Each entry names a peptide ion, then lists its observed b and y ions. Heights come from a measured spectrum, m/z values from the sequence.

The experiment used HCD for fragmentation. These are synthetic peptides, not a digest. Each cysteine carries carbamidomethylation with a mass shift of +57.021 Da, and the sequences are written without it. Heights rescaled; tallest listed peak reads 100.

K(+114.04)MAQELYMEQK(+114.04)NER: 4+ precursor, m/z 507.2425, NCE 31
(175.1190 18) = y1
(223.1150 3) = b3²⁺
(304.1616 6) = y2
(330.6748 3) = y4²⁺
(351.6656 5) = b5²⁺
(374.1856 26) = b2
(394.7041 5) = y5²⁺
(408.2076 2) = b6²⁺
(418.2045 31) = y3
(442.2153 3) = y9³⁺
(445.2228 22) = b3
(459.2254 9) = y6²⁺
(524.7457 48) = y7²⁺
(573.2814 25) = b4
(606.2773 100) = y8²⁺
(660.3423 29) = y4
(662.8193 8) = y9²⁺
(702.3239 55) = b5
(727.3406 4) = y10²⁺
(788.4009 40) = y5
(815.4080 12) = b6
(917.4435 57) = y6
(1048.4840 27) = y7
(1211.5474 6) = y8

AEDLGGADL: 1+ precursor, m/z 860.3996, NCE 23
(247.1288 3) = y2
(316.1139 21) = b3
(375.1874 5) = y4
(429.1980 16) = b4
(432.2089 40) = y5
(486.2195 21) = b5
(543.2409 24) = b6
(545.2930 21) = y6
(614.2780 100) = b7
(660.3199 21) = y7
(729.3050 79) = b8

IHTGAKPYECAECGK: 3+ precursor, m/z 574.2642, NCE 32
(147.1128 14) = y1
(204.1343 15) = y2
(251.1503 100) = b2
(352.1979 6) = b3
(364.1649 20) = y3
(480.2565 6) = b5
(493.2075 6) = y4
(557.2206 19) = y9²⁺
(564.2446 10) = y5
(621.2681 15) = y10²⁺
(685.2974 17) = y12²⁺
(724.2753 15) = y6
(735.8212 70) = y13²⁺
(853.3179 20) = y7
(1016.3812 12) = y8
(1113.4340 63) = y9

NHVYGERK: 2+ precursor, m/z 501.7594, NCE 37
(147.1128 10) = y1
(252.1091 100) = b2
(303.2139 8) = y2
(351.1775 20) = b3
(428.7067 1) = b7²⁺
(432.2565 3) = y3
(444.7379 10) = y7²⁺
(489.2780 17) = y4
(652.3413 81) = y5
(751.4097 67) = y6
(888.4686 1) = y7

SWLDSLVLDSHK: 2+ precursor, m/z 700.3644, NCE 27
(147.1128 3) = y1
(274.1186 100) = b2
(284.1717 4) = y2
(371.2037 11) = y3
(387.2027 11) = b3
(449.7533 1) = y8²⁺
(486.2307 13) = y4
(502.2296 8) = b4
(507.2667 2) = y9²⁺
(563.8088 18) = y10²⁺
(589.2617 4) = b5
(599.3148 25) = y5
(656.8484 6) = y11²⁺
(698.3832 30) = y6
(702.3457 5) = b6
(801.4141 3) = b7
(811.4672 14) = y7
(898.4993 23) = y8
(914.4982 1) = b8
(1013.5262 55) = y9
(1126.6102 58) = y10

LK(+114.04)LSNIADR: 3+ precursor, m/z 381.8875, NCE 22
(175.1190 12) = y1
(181.0951 3) = y3²⁺
(237.6372 4) = y4²⁺
(290.1459 26) = y2
(335.6978 2) = b5²⁺
(356.2292 6) = b2
(361.1830 100) = y3
(469.3133 3) = b3
(474.2671 13) = y4
(556.3453 5) = b4
(588.3100 4) = y5
(670.3882 42) = b5
(675.3420 2) = y6
(783.4723 3) = b6

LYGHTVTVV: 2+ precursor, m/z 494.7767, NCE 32
(118.0863 100) = y1
(217.1547 38) = y2
(277.1547 7) = b2
(386.7030 7) = b7²⁺
(471.2350 19) = b4
(572.2827 25) = b5
(671.3511 36) = b6
(772.3988 72) = b7
(871.4672 20) = b8

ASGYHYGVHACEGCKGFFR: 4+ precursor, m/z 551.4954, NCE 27
(159.0764 16) = b2
(175.1190 4) = y1
(263.6423 3) = y4²⁺
(322.1874 7) = y2
(327.6897 5) = y5²⁺
(407.7051 3) = y6²⁺
(436.2158 14) = y7²⁺
(456.8694 17) = y11³⁺
(469.2558 4) = y3
(486.7198 8) = b9²⁺
(508.8994 6) = y13³⁺
(516.2201 3) = b5
(522.2383 3) = b10²⁺
(526.2772 39) = y4
(563.2538 26) = y14³⁺
(580.7524 9) = y9²⁺
(608.9401 69) = y15³⁺
(616.2710 42) = y10²⁺
(654.3722 7) = y5
(663.2946 19) = y16³⁺
(666.7750 8) = b12²⁺
(679.2834 3) = b6
(682.3017 100) = y17³⁺
(684.8004 13) = y11²⁺
(695.2856 11) = b13²⁺
(711.3124 57) = y18³⁺
(762.8454 12) = y13²⁺
(775.3010 13) = b14²⁺
(835.3734 10) = b8
(844.3770 20) = y14²⁺
(871.4243 3) = y7
(912.9065 3) = y15²⁺
(1000.4669 3) = y8

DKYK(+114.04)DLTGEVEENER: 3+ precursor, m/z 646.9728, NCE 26
(175.1190 2) = y1
(244.1292 7) = b2
(304.1616 2) = y2
(338.6485 2) = y5²⁺
(382.6823 1) = b5²⁺
(388.1827 17) = y6²⁺
(407.1925 4) = b3
(418.2045 11) = y3
(439.2243 4) = b6²⁺
(481.2147 4) = y8²⁺
(489.7482 16) = b7²⁺
(518.2589 8) = b8²⁺
(531.7385 8) = y9²⁺
(547.2471 35) = y4
(582.7802 30) = b9²⁺
(588.2806 2) = y10²⁺
(632.3144 12) = b10²⁺
(649.3304 7) = b4
(676.2897 100) = y5
(696.8357 4) = b11²⁺
(761.3570 1) = b12²⁺
(764.3574 9) = b5
(766.8630 3) = y12²⁺
(775.3581 58) = y6
(848.3947 12) = y13²⁺
(877.4414 19) = b6
(904.4007 15) = y7
(961.4221 51) = y8
(978.4891 16) = b7
(1035.5105 7) = b8
(1062.4698 14) = y9
(1164.5531 22) = b9
(1175.5538 1) = y10
(1263.6216 3) = b10
(1290.5808 1) = y11

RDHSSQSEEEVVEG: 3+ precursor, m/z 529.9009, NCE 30
(205.0819 6) = y2
(304.1503 2) = y3
(399.6781 1) = b7²⁺
(409.1942 2) = b3
(464.1994 7) = b8²⁺
(528.7207 22) = b9²⁺
(593.2420 100) = b10²⁺
(642.7762 27) = b11²⁺
(692.3104 2) = b12²⁺
(711.3169 3) = b6
(927.3915 2) = b8
(1056.4341 1) = b9
(1185.4767 6) = b10
(1284.5450 2) = b11

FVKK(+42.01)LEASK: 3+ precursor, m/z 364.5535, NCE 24
(147.1128 12) = y1
(234.1448 14) = y2
(247.1441 7) = b2
(273.1759 5) = b4²⁺
(305.1819 21) = y3
(329.7180 1) = b5²⁺
(394.2393 2) = b6²⁺
(423.2582 100) = y7²⁺
(434.2245 19) = y4
(472.7924 75) = y8²⁺
(545.3446 10) = b4
(547.3086 12) = y5
(658.4286 3) = b5
(717.4141 26) = y6
(845.5091 2) = y7

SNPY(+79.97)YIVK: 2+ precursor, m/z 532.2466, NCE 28
(147.1128 8) = y1
(202.0822 25) = b2
(246.1812 4) = y2
(359.2653 1) = y3
(431.7092 100) = y6²⁺
(488.7306 2) = y7²⁺
(522.3286 4) = y4
(765.3583 5) = y5
(862.4110 87) = y6

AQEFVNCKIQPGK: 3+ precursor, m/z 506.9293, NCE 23
(147.1128 12) = y1
(200.1030 49) = b2
(204.1343 6) = y2
(301.1870 76) = y3
(329.1456 10) = b3
(429.2456 20) = y4
(472.7527 21) = y8²⁺
(476.2140 4) = b4
(489.2291 5) = b8²⁺
(522.2869 16) = y9²⁺
(542.3297 15) = y5
(575.2824 10) = b5
(595.8212 22) = y10²⁺
(609.8004 5) = b10²⁺
(658.3268 8) = b11²⁺
(660.3425 100) = y11²⁺
(724.3718 9) = y12²⁺
(944.4982 11) = y8
(977.4509 4) = b8
(1043.5667 4) = y9